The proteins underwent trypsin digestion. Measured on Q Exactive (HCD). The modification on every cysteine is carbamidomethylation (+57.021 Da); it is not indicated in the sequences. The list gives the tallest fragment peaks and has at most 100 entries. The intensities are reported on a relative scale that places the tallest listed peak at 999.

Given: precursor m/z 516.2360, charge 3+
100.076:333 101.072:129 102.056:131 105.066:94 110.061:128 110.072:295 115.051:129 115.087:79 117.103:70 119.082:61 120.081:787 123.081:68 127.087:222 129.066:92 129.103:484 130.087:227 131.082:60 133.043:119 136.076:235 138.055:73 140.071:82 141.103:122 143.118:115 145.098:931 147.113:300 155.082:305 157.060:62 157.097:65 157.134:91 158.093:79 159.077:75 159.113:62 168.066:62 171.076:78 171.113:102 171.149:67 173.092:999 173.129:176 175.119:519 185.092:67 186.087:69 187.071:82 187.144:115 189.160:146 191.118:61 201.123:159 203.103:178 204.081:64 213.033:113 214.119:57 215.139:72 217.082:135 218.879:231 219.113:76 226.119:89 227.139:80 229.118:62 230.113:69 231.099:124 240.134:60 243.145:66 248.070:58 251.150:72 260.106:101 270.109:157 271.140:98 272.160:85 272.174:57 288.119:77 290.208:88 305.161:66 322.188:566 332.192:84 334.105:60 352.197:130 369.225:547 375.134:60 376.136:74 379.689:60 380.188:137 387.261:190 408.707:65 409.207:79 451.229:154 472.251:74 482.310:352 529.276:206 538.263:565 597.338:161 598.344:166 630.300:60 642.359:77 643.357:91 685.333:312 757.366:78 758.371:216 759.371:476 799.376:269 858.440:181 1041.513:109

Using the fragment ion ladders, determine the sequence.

With a charge of 3+, the precursor at m/z 516.2360 amounts to 1545.686 Da as a neutral molecule.

Start at 19.018 (water plus a proton) and follow the y series from the C-terminus:
y1 175.119: +156.101 = R
y2 322.188: +147.069 = F
y3 451.229: +129.041 = E
y4 538.263: +87.034 = S
y5 685.333: +147.070 = F
y6 799.376: +114.043 = N
y? 1041.513: +242.137 = a gap that may be E + L/I, or K + N (this step gives no order)
Last y ion to whole peptide (MH+): 505.18 = a gap, left open

Beginning at a proton (1.007), read the b ions from the N-terminus:
b2 173.092: +172.085 = a gap that may be A + T (this step gives no order)
b3 288.119: +115.027 = D

Between the cleavages of b 288.119 and y 1041.513, by the precursor mass: 218.07 = a gap that may be A + M(+15.99), or M + S (this step gives no order)

Partial sequence: <172.085>D<218.07><242.137>NFSEFR.

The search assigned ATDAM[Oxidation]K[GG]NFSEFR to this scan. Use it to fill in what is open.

Gap 172.085 -> AT (172.085)
Gap 218.07 -> AM[Oxidation] (218.073)
Gap 242.137 -> K[GG] (242.138)
Its calculated mass is 1545.688 Da, and the precursor gives 1545.686.

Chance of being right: 0.99
Matched peaks:
- 102.056: E immonium
- 120.081: F immonium
- 145.098: a2
- 155.082: b2-H2O
- 158.093: y1-NH3
- 173.092: b2
- 175.119: y1
- 226.119: y3++
- 270.109: b3-H2O
- 288.119: b3
- 305.161: y2-NH3
- 322.188: y2
- 334.105: int. DAM[Oxidation]
- 451.229: y3
- 538.263: y4
- 630.300: y9++
- 685.333: y5
- 799.376: y6
- 1041.513: y7
Probable second peptide in the scan: TAVCDIPPR (2+, m/z 514.76): b3 272.160, y2 272.174, y3 369.225, y4 482.310, y5 597.338, y6 757.366